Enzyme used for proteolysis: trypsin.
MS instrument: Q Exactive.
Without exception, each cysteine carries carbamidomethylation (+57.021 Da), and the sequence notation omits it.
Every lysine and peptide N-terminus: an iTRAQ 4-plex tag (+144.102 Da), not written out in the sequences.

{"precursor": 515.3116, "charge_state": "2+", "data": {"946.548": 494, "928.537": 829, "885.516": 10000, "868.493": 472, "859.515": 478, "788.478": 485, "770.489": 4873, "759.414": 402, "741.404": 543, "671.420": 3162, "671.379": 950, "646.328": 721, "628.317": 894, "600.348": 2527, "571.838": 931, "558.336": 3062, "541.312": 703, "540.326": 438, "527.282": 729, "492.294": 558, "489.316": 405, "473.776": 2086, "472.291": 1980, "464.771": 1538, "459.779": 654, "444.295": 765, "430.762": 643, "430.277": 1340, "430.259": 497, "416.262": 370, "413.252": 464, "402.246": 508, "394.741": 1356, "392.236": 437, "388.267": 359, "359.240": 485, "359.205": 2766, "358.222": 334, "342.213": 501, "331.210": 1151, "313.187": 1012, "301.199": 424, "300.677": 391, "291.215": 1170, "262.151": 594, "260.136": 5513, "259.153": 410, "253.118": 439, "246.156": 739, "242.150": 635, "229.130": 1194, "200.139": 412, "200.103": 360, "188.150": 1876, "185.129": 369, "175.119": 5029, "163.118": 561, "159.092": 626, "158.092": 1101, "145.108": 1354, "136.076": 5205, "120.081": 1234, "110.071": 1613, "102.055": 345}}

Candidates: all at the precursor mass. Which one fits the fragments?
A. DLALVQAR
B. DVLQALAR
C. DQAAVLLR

Choice B (DVLQALAR).

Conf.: confident
Peak labels:
145.108	tag ion
158.092	y1-NH3
175.119	y1
185.129	int(AL)
200.103	int(QA)
229.130	y2-NH3
242.150	int(LQ)
246.156	y2
260.136	b1
313.187	int(LQA)
331.210	a2
342.213	y3-NH3
359.205	b2
359.240	y3
413.252	y4-NH3
430.277	y4
444.295	a3
472.291	b3
541.312	y5-NH3
558.336	y5
600.348	b4
671.379	b5
671.420	y6
770.489	y7